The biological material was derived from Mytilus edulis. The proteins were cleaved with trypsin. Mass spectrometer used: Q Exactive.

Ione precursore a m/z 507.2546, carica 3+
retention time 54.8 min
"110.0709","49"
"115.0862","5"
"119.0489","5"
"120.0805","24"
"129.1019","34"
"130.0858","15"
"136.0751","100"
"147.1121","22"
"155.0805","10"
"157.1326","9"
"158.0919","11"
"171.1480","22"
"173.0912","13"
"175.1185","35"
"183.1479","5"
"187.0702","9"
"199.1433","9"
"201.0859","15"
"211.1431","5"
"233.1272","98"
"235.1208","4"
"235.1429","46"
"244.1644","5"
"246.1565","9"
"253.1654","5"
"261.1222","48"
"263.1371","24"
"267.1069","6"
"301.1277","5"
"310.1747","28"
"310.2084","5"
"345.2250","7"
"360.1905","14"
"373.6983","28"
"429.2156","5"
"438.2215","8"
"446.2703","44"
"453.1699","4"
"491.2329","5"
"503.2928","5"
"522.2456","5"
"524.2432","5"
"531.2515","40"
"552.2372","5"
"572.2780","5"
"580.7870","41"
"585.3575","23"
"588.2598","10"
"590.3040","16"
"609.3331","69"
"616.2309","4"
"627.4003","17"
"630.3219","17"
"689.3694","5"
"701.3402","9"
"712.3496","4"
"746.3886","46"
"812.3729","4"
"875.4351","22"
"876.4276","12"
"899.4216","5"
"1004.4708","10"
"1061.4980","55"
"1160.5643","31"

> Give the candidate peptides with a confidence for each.
1) PYVVGEEHYTVAR, probability 0.99

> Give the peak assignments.
y1 +R at 175.1185 | y2 +A at 246.1565 | y3 +V at 345.2250 | y4 +T at 446.2703 | y5 +Y at 609.3331 | y6 +H at 746.3886 | y6^2 at 373.6983 | y7 +E at 875.4351 | y7^2 at 438.2215 | y8 +E at 1004.4708 | y9 +G at 1061.4980 | y9^2 at 531.2515 | y10 +V at 1160.5643 | y10^2 at 580.7870 | y11^2 +V at 630.3219 | b2 +PY at 261.1222 | b3 +V at 360.1905 | y1-NH3 at 158.0919 | y7-H2O^2 at 429.2156 | y9-H2O^2 at 522.2456 | y10-NH3^2 at 572.2780 | a2 at 233.1272 | internal VV-CO at 171.1480 | internal GE at 187.0702 | internal VV at 199.1433 | internal YV-CO at 235.1429 | internal YV at 263.1371 | internal EH at 267.1069 | internal HY at 301.1277 | internal GEEH at 453.1699 | immonium H at 110.0709 | immonium Y at 136.0751

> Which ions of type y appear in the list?
y1, y2, y3, y4, y5, y6, y7, y8, y9, y10 and y11.

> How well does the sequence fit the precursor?
Taking 507.2562 as the calculated m/z, the error equals -3.1 ppm.

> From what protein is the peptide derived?
ATP synthase subunit beta (MEDL_31158, A0A8S3S6H1), residues 388 to 400 (not unique: other genes encoding it, 1).